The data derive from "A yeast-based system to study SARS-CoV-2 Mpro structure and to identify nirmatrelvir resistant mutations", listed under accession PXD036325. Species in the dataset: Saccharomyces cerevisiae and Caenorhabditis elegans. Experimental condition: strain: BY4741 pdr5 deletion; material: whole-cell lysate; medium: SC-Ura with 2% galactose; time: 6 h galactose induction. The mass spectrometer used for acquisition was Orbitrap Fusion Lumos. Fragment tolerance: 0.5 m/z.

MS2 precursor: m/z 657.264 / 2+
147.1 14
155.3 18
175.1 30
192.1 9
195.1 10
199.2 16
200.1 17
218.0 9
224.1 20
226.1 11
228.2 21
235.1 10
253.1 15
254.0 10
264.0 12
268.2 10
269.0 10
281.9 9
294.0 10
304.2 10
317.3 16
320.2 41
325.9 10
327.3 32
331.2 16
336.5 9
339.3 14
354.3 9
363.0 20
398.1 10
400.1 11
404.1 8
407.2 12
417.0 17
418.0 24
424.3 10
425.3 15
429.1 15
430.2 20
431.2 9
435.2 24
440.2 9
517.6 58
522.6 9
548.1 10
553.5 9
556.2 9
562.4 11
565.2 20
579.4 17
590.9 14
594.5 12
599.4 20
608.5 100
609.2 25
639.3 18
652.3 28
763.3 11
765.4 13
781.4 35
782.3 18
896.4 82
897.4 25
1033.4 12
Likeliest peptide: S(+79.97)IHDESNFER
Match confidence: 99%
Modifications: phosphorylation on S1
Elemental formula: C51H77N16O23P
Neutral mass: 1312.513 Da
Residues whose order the peaks leave open: S1-I2, N7-F8
Peak labels:
* 175.1 = y1
* 304.2 = y2
* 565.2 = y4
* 652.3 = y5
* 781.4 = y6
* 896.4 = y7
* 1033.4 = y8
* 517.6 = y8 2+
* 418.0 = b3
* 320.2 = b3-H3PO4
* 400.1 = b3-H2O
* 435.2 = b4-H3PO4
* 765.4 = b7-H3PO4
* 253.1 = a2
* 608.5 = precursor-H3PO4 2+
* 782.3 = y6 M+1
* 897.4 = y7 M+1